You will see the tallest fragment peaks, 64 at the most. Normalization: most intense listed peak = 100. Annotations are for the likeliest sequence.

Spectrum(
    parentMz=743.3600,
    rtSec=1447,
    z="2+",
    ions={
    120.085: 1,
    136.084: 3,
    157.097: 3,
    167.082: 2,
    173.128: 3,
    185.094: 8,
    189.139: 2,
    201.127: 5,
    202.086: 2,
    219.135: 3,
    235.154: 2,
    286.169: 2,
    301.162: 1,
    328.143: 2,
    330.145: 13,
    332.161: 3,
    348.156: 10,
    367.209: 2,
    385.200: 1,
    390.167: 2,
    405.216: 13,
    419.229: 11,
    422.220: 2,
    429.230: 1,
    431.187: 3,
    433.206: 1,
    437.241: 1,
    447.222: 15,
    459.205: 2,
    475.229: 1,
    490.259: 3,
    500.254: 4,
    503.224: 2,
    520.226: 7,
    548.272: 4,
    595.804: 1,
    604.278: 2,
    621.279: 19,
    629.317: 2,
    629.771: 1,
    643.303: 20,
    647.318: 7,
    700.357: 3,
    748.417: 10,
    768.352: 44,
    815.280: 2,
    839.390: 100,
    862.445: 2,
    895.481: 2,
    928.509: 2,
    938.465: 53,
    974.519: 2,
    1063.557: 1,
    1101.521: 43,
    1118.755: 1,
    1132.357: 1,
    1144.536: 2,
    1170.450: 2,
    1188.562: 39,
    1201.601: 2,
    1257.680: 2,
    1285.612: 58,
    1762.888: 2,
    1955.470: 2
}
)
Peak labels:
- y_3 +TER, 405.216
- y_4 +D, 520.226
- y_5 +T, 621.279
- y_6 +F, 768.352
- y_7 +A, 839.390
- y_8 +V, 938.465
- y_9 +Y, 1101.521
- y_10 +S, 1188.562
- y_11 +P, 1285.612
- y_11^2, 643.303
- b_2 +VT, 201.127
- b_5 +PSY, 548.272
- b_6-H2O, 629.317
- b_7-H2O, 700.357
- a_2, 173.128
- internal PS-CO, 157.097
- internal PS-H2O, 167.082
- internal PS, 185.094
- internal PSY-H2O, 330.145
- internal PSY, 348.156
- internal VAFT, 419.229
- internal PSYV, 447.222
First choice: VTPSYVAFTDTER
Match confidence: firm
Mods: none
Precursor mass error: -6.2 ppm
Backbone bonds with an ion: 9 of 12
Observed mass: 1484.705 Da
Order not shown by the fragments: V1-T2, T11-R13

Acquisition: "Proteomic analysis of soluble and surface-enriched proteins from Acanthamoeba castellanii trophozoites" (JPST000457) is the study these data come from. The sample: organism: Acanthamoeba castellanii; material: trophozoite cells; method: SDS-PAGE gel bands, nanoESI LC-MS/MS. Proteins were cut into peptides with trypsin.